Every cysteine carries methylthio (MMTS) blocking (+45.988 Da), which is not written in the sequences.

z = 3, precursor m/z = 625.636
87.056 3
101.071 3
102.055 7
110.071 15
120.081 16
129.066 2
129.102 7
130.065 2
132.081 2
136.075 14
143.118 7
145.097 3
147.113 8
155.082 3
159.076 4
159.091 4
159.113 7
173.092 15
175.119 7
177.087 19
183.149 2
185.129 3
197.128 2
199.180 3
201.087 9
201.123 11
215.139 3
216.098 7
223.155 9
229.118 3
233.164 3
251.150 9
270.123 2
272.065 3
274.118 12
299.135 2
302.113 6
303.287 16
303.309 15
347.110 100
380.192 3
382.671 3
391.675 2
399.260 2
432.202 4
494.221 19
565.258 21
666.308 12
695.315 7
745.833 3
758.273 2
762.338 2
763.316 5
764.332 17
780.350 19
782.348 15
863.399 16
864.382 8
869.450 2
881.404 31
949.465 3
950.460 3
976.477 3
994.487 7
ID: HIEWESVLTNTAGCLR (prob. 0.99)
Modifications: only the fixed ones
Elemental formula: C80H127N23O25S2
Theoretical neutral mass: 1873.8815 Da
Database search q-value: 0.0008
Precursor neutral mass: 1873.886 Da
Peak labels: immonium N = 87.06, AG-CO internal = 101.07, immonium E = 102.06, immonium H = 110.07, AG internal = 129.07, TA-CO internal = 145.10, TA-H2O internal = 155.08, immonium W = 159.09, TA internal = 173.09, y1 = 175.12, LT-H2O internal = 197.13, LT internal = 215.14, TN internal = 216.10, a2 = 223.16, b2 = 251.15, b3 = 380.19, b6-H2O^2 = 382.67, b6^2 = 391.68, b7-H2O^2 = 432.20, y4 = 494.22, y5 = 565.26, y6 = 666.31, b5 = 695.32, y7-H2O = 762.34, y7-NH3 = 763.32, b6-H2O = 764.33, y7 = 780.35, b6 = 782.35, b7-H2O = 863.40, b7 = 881.40, b8-H2O = 976.48, b8 = 994.49

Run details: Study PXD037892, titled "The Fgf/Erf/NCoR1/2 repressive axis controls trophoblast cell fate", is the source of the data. The sample comes from Mus musculus. Conditions of this sample: strain: TSGFP trophoblast stem cell line; material: trophoblast stem cells; genotype: Tbl1x-3xFlag overexpression; treatment: PD0325901; dose: 3 µM; extract: anti-FLAG co-immunoprecipitation of nuclear extract, on-bead digest; method: Q Exactive HF. The digestion used trypsin. Spectra were acquired by HCD fragmentation.